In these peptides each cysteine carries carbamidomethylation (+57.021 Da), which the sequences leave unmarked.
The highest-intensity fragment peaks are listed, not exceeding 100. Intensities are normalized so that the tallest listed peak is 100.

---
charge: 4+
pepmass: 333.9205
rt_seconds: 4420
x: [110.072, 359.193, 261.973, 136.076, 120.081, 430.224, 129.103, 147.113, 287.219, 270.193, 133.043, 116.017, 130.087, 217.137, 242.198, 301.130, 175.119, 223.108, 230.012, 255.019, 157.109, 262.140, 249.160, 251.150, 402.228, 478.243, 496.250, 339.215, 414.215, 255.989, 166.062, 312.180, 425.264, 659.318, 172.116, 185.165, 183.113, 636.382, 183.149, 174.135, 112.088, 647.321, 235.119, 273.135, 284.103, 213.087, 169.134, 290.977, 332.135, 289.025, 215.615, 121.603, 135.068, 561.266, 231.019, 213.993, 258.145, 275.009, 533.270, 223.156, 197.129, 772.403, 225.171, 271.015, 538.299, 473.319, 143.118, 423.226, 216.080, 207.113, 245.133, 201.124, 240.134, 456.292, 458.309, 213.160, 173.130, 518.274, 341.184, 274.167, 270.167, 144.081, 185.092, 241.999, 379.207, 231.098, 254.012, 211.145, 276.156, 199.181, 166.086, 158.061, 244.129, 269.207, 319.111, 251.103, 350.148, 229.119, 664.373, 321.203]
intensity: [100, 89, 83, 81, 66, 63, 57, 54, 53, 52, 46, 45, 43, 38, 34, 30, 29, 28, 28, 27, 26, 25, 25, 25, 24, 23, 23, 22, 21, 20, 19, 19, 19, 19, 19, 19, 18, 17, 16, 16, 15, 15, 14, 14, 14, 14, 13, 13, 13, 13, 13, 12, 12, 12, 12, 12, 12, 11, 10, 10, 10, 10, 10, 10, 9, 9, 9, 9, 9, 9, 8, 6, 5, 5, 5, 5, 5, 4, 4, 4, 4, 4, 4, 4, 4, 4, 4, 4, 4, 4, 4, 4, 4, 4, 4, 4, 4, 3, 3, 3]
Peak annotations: 110.072 imm. H, 359.193 y3, 136.076 imm. Y, 430.224 b3, 129.103 y1-H2O, 147.113 y1, 270.193 b2, 133.043 imm. C(cam), 130.087 y1-NH3, 242.198 a2, 262.140 y2, 402.228 a3, 478.243 y4-H2O, 496.250 y4, 414.215 internal-LYH, 659.318 y5, 112.088 imm. R-NH3, 215.615 b3²⁺, 561.266 b4, 533.270 a4, 772.403 y6, 341.184 y3-H2O, 166.086 y4³⁺, 244.129 y2-H2O, 350.148 internal-HPD
Potential peptides: {"RLCMLYHPDK": "99%"}
Formula: C58H93N17O15S2
Precursor error: +3.8 ppm

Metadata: The sample under study is from Homo sapiens. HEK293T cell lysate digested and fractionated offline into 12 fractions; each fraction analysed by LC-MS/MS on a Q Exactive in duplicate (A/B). Sample details: strain: HEK293T; material: cells; method: Q Exactive, data-dependent MS/MS. Digestion protease: trypsin. Tandem mass spectra were obtained by HCD.